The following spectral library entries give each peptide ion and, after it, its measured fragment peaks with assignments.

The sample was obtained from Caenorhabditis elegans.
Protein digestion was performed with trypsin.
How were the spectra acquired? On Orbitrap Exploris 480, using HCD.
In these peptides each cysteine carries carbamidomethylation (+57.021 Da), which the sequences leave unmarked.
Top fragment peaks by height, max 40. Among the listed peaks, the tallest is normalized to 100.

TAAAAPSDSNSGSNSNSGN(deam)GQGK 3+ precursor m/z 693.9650
129.101:16 y1-H2O
143.081:21 internal AA
145.096:81 a2
173.091:100 b2
202.081:27 internal SN
204.133:48 y2
214.118:31 internal AAA
244.128:95 b3
270.144:27
297.153:33 b4-H2O
300.118:24 internal PSD
315.166:79 b4
332.193:15 y3
341.179:23
358.205:25 a5
368.189:63 b5-H2O
386.201:54 b5
389.212:41 y4
561.262:30 y6
588.225:18 internal PSDSNS
631.586:20
648.292:57 y7
654.245:18
659.244:15
683.322:26
746.839:16
762.333:55 y8
821.320:21
829.824:16
830.322:26
838.840:19 y18-H2O++
839.331:76 y18-NH3++
847.848:61 y18++
849.367:53 y9
883.369:24 y19++
963.396:30 y10
1050.425:19 y11
1107.451:21 y12
1194.505:20 y13
1649.230:16
Assignment confidence: high

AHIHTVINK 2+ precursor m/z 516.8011
120.080:15
129.101:62 y1-H2O
130.086:21 y1-NH3
143.117:13
147.112:36 y1
157.133:18
166.060:13
173.128:9 internal TV-CO
181.107:12 a2
185.127:8
192.076:21
201.123:10 internal TV
209.103:100 b2
218.149:12
226.118:11
244.129:11 y2-NH3
251.148:14 internal HI
253.092:12
261.155:27 y2
307.658:7
316.188:7
322.185:28 b3
374.238:10 y3
451.262:12 internal IHTV
460.246:8
481.285:15 y8++
481.780:7
499.283:10
508.290:9 precursor-NH3++
542.282:8 b5-H2O
560.289:9 b5
574.353:11 y5
615.344:9
625.838:11
641.350:13 b6-H2O
659.356:16 b6
711.411:37 y6
772.444:10 b7
811.467:13
824.497:35 y7
Assignment confidence: high